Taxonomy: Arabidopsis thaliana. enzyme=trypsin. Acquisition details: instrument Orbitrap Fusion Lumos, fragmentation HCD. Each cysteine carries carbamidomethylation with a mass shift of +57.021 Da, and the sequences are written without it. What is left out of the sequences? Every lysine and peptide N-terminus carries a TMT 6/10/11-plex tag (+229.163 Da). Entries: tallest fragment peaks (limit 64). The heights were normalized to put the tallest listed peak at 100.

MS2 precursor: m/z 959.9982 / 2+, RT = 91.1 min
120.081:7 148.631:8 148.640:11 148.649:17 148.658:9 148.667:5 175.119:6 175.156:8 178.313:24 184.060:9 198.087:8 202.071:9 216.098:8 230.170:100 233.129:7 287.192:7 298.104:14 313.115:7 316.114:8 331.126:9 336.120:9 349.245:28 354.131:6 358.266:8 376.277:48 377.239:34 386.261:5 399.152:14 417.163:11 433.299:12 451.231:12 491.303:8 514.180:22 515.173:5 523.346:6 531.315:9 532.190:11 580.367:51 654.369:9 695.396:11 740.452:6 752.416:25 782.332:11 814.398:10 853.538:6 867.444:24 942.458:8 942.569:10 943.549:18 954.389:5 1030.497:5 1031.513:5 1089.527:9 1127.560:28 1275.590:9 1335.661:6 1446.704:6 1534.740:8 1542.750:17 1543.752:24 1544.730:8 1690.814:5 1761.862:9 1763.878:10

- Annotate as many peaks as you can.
  120.081: imm F
230.170: cleaved tag
349.245: a1
358.266: y1-H2O
376.277: y1
377.239: b1
491.303: y2
531.315: b3
654.369: y3
814.398: y4
942.458: y5
1089.527: y6
1275.590: y8
1542.750: y11
1543.752: y11 isotope

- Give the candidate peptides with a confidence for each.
  FPGIGEFQCYDK
Confidence in the match: 0.99
Likely interfering peptide: GVGPISLIGDESDFER (2+, m/z 960.50): y1 175.119, b2 386.261, y3 451.231, b6 740.452, y6 782.332, b7 853.538, y14 1534.740